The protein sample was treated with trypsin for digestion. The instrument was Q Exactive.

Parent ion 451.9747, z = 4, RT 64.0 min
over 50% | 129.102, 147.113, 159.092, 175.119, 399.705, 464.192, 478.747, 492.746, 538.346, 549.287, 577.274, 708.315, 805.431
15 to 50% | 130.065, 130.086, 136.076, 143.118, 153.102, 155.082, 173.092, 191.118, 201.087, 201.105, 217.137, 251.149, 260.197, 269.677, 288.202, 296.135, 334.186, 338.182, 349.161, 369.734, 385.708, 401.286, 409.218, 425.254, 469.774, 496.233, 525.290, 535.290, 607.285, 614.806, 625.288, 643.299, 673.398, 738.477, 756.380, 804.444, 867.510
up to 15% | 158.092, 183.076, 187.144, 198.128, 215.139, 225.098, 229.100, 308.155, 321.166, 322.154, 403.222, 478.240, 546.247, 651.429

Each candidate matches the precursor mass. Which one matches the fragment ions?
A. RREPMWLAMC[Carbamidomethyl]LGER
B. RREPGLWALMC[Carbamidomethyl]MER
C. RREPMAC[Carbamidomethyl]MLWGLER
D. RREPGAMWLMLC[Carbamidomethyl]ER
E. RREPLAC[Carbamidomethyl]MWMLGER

The answer is D.

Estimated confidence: 0.99
Matched peaks: 492.75 [b8 2+]; 577.27 [y4]; 175.12 [y1]; 549.29 [b9 2+]; 159.09 [imm. W]; 464.19 [y3]; 708.32 [y5]; 399.71 [b7 2+]; 614.81 [b10 2+]; 334.19 [b6 2+]; 158.09 [y1-NH3]
Looks chimeric with: ASHLSELEAESIHILR, charge 4, m/z 451.99; its peaks: 288.20 [y2]; 296.14 [b3]; 401.29 [y3]; 409.22 [b4]; 538.35 [y4]; 651.43 [y5]; 867.51 [y7]